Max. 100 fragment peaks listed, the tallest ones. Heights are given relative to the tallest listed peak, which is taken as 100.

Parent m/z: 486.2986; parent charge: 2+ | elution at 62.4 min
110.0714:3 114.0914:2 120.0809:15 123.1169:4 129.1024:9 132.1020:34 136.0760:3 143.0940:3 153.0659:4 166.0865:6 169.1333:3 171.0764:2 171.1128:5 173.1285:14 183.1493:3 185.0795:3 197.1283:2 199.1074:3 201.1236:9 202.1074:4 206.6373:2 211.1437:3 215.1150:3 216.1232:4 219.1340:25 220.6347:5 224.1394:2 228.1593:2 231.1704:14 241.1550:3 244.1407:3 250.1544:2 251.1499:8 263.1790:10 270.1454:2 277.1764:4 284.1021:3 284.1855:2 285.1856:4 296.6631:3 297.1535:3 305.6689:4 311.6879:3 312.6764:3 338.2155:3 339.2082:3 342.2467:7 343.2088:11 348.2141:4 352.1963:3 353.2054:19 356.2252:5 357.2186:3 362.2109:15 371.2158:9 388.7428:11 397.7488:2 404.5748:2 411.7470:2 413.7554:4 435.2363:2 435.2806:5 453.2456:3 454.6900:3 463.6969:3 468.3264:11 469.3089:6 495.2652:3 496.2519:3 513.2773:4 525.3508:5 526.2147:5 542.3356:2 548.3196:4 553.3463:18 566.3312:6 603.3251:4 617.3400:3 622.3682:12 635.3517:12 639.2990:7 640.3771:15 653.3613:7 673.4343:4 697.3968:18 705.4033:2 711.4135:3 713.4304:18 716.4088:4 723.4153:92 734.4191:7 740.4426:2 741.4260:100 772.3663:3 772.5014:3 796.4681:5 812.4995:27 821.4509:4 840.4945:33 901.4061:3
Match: SRVPLSTVL
Match confidence: 99%
Modified residues: none
Chemical formula: C43H78N12O13
Monoisotopic mass: 970.5811 Da
Mass error: +1.6 ppm
Cleavages seen: 7 of 8
Protein: Nischarin (NISCH, Q9Y2I1)
Residues: 944-952
Precursor neutral mass: 970.583 Da
Order taken from the database: S1-R2
Assigned peaks: [(132.1020, "y1"), (231.1704, "y2"), (244.1407, "b2"), (343.2088, "b3"), (220.6347, "b4²⁺"), (553.3463, "b5"), (277.1764, "b5²⁺"), (640.3771, "b6"), (741.4260, "b7"), (371.2158, "b7²⁺"), (840.4945, "b8"), (114.0914, "y1-H2O"), (622.3682, "b6-H2O"), (311.6879, "b6-H2O²⁺"), (723.4153, "b7-H2O"), (362.2109, "b7-H2O²⁺"), (411.7470, "b8-H2O²⁺"), (525.3508, "a5"), (713.4304, "a7"), (812.4995, "a8"), (169.1333, "int(VP-CO)"), (173.1285, "int(LS-CO)"), (183.1493, "int(PL-CO)"), (197.1283, "int(VP)"), (201.1236, "int(LS)"), (211.1437, "int(PL)")]

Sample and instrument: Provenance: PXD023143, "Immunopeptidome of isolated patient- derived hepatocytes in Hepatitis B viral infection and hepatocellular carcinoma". Sampled organism(s): Homo sapiens. Conditions of this sample: extract: HLA-I bound peptides (immunoprecipitation). Prep note: protease digestion skipped. The spectra come from Orbitrap Fusion Lumos, and fragmentation was by HCD.